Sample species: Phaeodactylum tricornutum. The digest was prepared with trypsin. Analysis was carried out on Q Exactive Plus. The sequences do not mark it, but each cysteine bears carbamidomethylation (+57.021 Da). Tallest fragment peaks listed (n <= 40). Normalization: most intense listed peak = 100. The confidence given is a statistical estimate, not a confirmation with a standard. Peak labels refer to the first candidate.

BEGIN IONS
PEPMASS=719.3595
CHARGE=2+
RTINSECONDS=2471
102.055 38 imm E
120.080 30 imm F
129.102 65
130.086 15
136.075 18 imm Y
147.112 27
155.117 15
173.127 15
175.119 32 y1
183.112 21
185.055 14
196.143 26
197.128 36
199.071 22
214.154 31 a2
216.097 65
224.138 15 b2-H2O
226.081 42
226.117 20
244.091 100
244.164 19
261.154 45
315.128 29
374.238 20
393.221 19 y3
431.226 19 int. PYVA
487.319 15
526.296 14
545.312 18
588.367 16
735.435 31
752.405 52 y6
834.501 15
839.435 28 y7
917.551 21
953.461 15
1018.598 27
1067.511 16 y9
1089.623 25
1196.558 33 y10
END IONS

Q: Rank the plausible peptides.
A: QLENNSPYVAFR, probability 0.99

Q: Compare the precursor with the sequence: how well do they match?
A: Calc. m/z 719.3597, error -0.3 ppm.

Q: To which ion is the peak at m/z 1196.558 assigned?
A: Ion: y10. m/z: 1196.558. Corresponds to the last 10 residues (ENNSPYVAFR), charge 1+.

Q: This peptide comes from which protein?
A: Cell surface protein (PTTT1_LOCUS20250, A0A8J9T4P2), residues 116 to 127.